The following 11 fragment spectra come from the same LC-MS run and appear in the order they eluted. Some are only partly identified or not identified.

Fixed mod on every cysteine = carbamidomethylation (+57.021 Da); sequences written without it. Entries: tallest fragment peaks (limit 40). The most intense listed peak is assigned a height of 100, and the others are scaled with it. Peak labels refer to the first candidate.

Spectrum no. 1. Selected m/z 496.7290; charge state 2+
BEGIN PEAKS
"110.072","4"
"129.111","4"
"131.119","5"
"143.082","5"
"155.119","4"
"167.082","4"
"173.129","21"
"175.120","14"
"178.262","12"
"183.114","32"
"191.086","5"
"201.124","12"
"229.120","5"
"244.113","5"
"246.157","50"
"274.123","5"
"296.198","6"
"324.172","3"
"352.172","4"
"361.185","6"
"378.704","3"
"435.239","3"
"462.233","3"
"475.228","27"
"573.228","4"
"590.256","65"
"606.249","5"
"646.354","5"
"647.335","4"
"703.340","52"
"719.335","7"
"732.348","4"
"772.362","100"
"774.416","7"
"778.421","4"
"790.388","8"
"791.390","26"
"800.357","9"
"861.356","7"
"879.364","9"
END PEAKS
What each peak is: -
ID: none found

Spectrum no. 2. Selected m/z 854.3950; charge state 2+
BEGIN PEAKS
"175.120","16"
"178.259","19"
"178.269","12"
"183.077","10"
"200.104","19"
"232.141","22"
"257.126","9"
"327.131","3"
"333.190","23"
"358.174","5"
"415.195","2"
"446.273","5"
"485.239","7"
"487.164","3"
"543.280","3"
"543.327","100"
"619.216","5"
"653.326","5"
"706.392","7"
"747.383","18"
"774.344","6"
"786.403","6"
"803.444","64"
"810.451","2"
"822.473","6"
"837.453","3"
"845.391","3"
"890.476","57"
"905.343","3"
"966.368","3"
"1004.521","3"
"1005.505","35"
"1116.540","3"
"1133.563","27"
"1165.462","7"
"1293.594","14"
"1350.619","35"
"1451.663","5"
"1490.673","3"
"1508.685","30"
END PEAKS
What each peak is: 175.120 (y1), 232.141 (y2), 333.190 (y3), 446.273 (y4), 543.327 (y5), 706.392 (y6), 803.444 (y7), 890.476 (y8), 1005.505 (y9), 1133.563 (y10), 1293.594 (y11), 1350.619 (y12), 1451.663 (y13), 1508.685 (y14), 200.104 (b2), 257.126 (b3), 358.174 (b4), 415.195 (b5), 905.343 (b9), 1165.462 (b11), 1116.540 (y10-NH3), 1490.673 (y14-H2O), 183.077 (b2-NH3), 845.391 (prec-H2O^2)
ID: AQGTGCQN(deam)SPYPLTGR 95%

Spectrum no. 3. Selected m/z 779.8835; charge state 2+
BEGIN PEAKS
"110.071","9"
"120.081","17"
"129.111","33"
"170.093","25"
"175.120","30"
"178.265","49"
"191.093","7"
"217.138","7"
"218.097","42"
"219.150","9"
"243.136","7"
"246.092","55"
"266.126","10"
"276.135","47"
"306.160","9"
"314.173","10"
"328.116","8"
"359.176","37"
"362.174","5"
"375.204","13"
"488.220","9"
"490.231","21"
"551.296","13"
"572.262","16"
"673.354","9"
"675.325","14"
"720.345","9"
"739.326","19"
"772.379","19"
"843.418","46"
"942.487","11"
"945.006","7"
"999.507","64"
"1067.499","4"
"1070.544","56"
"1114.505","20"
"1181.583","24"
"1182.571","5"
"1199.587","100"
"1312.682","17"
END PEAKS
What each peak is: 175.120 (y1), 306.160 (y2), 572.262 (y4), 772.379 (y6), 843.418 (y7), 942.487 (y8), 999.507 (y9), 1070.544 (y10), 1199.587 (y11), 1312.682 (y12), 246.092 (b2), 359.176 (b3), 488.220 (b4), 1181.583 (y11-H2O), 1182.571 (y11-NH3), 218.097 (a2), 243.136 (IE internal), 314.173 (IEA internal), 110.071 (Imm-H)
ID: NMIEAGVATVHEMR selected as M+1 99%

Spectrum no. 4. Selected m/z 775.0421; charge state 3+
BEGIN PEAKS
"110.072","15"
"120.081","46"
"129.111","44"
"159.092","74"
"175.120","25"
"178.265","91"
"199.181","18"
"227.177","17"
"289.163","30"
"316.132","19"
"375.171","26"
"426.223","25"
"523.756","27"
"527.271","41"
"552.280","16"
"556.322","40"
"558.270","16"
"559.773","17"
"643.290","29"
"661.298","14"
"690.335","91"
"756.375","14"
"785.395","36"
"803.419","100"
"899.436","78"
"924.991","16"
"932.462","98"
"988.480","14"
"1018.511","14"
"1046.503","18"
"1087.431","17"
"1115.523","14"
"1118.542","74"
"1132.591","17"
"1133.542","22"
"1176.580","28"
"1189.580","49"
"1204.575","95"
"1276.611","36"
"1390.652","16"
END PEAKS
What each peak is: 175.120 (y1), 289.163 (y3), 426.223 (y4), 527.271 (y5), 690.335 (y6), 803.419 (y7), 932.462 (y8), 1118.542 (y9), 559.773 (y9^2), 1189.580 (y10), 1276.611 (y11), 556.322 (b5), 785.395 (b8), 899.436 (b9), 1046.503 (b10), 523.756 (b10^2), 1133.542 (b11), 1204.575 (b12), 1390.652 (b13), 1115.523 (b11-H2O), 558.270 (b11-H2O^2), 1018.511 (a10), 1176.580 (a12), 316.132 (WE internal), 110.072 (Imm-H), 120.081 (Imm-F), 159.092 (Imm-W)
ID: RTQAVGGDNFSAWEIYTHGGR selected as M+1 99%

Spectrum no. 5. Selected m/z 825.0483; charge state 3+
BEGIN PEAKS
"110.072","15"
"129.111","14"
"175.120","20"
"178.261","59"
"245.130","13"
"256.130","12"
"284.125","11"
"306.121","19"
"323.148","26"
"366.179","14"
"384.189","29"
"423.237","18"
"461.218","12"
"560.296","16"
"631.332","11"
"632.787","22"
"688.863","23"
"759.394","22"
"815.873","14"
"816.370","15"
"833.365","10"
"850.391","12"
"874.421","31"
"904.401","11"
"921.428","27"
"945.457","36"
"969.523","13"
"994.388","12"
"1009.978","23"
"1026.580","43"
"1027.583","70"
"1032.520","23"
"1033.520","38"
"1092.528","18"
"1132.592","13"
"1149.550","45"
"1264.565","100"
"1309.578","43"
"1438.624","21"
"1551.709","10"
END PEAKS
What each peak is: 175.120 (y1), 423.237 (y3), 560.296 (y4), 631.332 (y5), 759.394 (y6), 874.421 (y7), 945.457 (y8), 1092.528 (y9), 1149.550 (y10), 1309.578 (y11), 1438.624 (y12), 1551.709 (y13), 1009.978 (y18^2), 323.148 (b3), 850.391 (b8), 921.428 (b9), 461.218 (b9^2), 306.121 (b3-NH3), 833.365 (b8-NH3), 904.401 (b9-NH3), 284.125 (PAD internal), 110.072 (Imm-H)
ID: QGHMPADIALECGFADQAHFTR selected as M+1 99%

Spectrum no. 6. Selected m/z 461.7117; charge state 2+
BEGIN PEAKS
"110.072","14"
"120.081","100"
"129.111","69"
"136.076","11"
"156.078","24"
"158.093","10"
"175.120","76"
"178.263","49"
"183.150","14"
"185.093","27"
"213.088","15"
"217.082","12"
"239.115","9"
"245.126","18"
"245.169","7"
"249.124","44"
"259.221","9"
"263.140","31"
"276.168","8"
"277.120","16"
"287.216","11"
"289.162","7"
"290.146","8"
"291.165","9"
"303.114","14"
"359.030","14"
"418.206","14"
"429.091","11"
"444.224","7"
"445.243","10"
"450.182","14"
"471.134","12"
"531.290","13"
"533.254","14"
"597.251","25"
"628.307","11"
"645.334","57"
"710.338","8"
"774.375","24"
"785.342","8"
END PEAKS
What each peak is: 156.078 (y1), 303.114 (y2), 450.182 (y3), 597.251 (y4), 710.338 (y5), 213.088 (b2), 239.115 (y2-CH4SO), 533.254 (y4-CH4SO), 185.093 (a2), 110.072 (Imm-H), 120.081 (Imm-F)
ID: DPIFFM(ox)H 90%

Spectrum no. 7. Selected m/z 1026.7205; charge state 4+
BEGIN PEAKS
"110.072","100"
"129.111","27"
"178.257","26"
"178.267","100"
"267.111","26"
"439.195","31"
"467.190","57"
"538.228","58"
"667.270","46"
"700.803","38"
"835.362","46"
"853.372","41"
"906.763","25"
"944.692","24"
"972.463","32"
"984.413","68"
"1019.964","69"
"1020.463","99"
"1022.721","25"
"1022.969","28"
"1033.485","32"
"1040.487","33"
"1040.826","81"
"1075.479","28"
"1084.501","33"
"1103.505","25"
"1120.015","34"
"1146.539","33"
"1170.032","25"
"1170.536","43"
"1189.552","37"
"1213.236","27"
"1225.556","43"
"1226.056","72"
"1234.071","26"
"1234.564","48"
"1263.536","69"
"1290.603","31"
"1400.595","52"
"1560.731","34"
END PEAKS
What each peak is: 972.463 (y8), 1103.505 (y9), 1263.536 (y10), 1400.595 (y11), 700.803 (y11^2), 1019.964 (y17^2), 1170.032 (y20^2), 1234.071 (y21^2), 1290.603 (y22^2), 1040.487 (y27^3), 467.190 (b4), 538.228 (b5), 667.270 (b6), 853.372 (b8), 984.413 (b9), 1075.479 (y18-NH3^2), 1225.556 (y21-NH3^2), 835.362 (b8-H2O), 439.195 (a4), 267.111 (EH internal), 110.072 (Imm-H), 1020.463 (y17^2 M+1), 1040.826 (y27^3 M+1), 1170.536 (y20^2 M+1), 1226.056 (y21-NH3^2 M+1), 1234.564 (y21^2 M+1)
ID: AEEHAESVMPGFTHLQTAQPVTFGHHCMAYVEMFGR selected as M+1 85%

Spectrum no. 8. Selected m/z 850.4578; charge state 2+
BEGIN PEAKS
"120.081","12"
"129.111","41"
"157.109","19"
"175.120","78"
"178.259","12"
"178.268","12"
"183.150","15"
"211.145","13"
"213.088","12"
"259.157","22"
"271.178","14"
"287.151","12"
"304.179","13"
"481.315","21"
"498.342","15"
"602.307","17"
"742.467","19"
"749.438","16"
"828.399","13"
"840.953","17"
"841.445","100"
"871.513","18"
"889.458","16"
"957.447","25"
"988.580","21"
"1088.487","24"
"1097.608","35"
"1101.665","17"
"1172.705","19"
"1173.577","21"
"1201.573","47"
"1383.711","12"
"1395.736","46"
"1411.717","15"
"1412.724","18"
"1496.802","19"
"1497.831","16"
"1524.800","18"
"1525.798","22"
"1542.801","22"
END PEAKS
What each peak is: 175.120 (y1), 498.342 (y4), 742.467 (y6), 871.513 (y7), 1097.608 (y9), 1395.736 (y12), 1542.801 (y13), 304.179 (b2), 602.307 (b5), 828.399 (b7), 957.447 (b8), 1088.487 (b9), 1201.573 (b10), 1411.717 (b12), 1524.800 (b13), 157.109 (y1-H2O), 271.178 (y2-NH3), 481.315 (y4-NH3), 287.151 (b2-NH3), 1173.577 (a10), 1383.711 (a12), 1496.802 (a13), 840.953 (prec-H2O^2), 841.445 (prec-NH3^2), 183.150 (LP-CO internal), 211.145 (LP internal), 120.081 (Imm-F), 1412.724 (b12 M+1), 1525.798 (b13 M+1)
ID: RFPSNPEEMLPILR selected as M+1 99%

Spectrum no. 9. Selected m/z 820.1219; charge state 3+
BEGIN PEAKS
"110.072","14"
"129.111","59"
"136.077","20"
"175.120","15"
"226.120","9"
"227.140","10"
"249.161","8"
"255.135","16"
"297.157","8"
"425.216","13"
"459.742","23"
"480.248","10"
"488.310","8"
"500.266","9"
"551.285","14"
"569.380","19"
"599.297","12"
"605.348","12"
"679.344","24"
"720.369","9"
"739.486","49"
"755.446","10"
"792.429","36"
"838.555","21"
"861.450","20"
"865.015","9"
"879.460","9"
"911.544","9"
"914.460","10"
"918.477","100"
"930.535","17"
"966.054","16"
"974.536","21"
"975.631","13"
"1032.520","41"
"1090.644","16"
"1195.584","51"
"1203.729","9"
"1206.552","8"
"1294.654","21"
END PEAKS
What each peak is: 175.120 (y1), 569.380 (y5), 739.486 (y7), 838.555 (y8), 488.310 (y9^2), 1090.644 (y10), 1203.729 (y11), 865.015 (y17^2), 930.535 (y18^2), 966.054 (y19^2), 599.297 (b5), 914.460 (b8), 249.161 (a2), 110.072 (Imm-H), 136.077 (Imm-Y)
ID: YLNHAMAIAAQALDHVGLPAIIR 99%

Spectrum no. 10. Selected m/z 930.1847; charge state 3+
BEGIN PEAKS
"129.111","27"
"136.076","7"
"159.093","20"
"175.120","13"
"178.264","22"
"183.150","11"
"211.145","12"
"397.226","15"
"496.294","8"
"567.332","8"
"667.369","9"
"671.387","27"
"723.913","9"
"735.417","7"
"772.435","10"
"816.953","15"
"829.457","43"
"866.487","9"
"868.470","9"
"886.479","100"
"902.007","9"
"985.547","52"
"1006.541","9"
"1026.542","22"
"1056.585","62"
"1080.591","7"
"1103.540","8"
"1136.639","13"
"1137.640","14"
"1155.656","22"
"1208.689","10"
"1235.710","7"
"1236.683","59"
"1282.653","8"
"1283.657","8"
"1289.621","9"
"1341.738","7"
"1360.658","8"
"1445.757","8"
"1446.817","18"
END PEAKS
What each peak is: 175.120 (y1), 671.387 (y6), 772.435 (y7), 829.457 (y8), 886.479 (y9), 985.547 (y10), 1056.585 (y11), 1155.656 (y12), 1341.738 (y13), 1026.542 (b9), 1236.683 (b11), 667.369 (b12^2), 1446.817 (b13), 723.913 (b13^2), 816.953 (b14^2), 866.487 (b15^2), 902.007 (b16^2), 868.470 (y9-H2O), 1137.640 (y12-H2O), 1208.689 (a11), 183.150 (PL-CO internal), 211.145 (PL internal), 397.226 (PLW internal), 496.294 (PLWV internal), 567.332 (PLWVA internal), 136.076 (Imm-Y), 159.093 (Imm-W)
ID: GVYPRPLQDPLPLWVAVGGTPQSLAR selected as M+1 90%

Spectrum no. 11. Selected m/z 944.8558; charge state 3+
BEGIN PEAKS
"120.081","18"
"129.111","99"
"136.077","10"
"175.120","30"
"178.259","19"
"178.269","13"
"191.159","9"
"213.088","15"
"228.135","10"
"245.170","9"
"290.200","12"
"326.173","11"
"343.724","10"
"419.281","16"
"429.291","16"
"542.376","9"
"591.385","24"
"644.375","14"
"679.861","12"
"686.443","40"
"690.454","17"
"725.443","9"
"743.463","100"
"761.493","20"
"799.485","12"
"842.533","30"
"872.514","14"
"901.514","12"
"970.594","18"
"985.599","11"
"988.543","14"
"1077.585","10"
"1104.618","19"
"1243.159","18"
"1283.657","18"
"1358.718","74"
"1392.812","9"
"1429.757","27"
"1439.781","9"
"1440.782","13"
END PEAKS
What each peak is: 175.120 (y1), 644.375 (y6), 901.514 (y9), 988.543 (y10), 1358.718 (y13), 679.861 (y13^2), 1429.757 (y14), 228.135 (GGL internal)
ID: MAKQKVAMLTAGGLAPCLSSAVGGLIER selected as M+3 60%

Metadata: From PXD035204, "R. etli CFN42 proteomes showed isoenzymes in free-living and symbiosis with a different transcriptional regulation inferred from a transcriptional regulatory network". The sample derives from Rhizobium etli CFN 42. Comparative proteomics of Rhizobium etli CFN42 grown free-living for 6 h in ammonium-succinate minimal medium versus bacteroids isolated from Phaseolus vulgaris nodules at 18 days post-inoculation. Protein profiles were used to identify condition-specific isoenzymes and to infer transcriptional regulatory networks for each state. Recorded for this sample: strain: CFN42; material: bacteroids from root nodules; setting: symbiosis with Phaseolus vulgaris; time: 18 days post-inoculation. Enzyme used for proteolysis: trypsin. Measured on LTQ (HCD).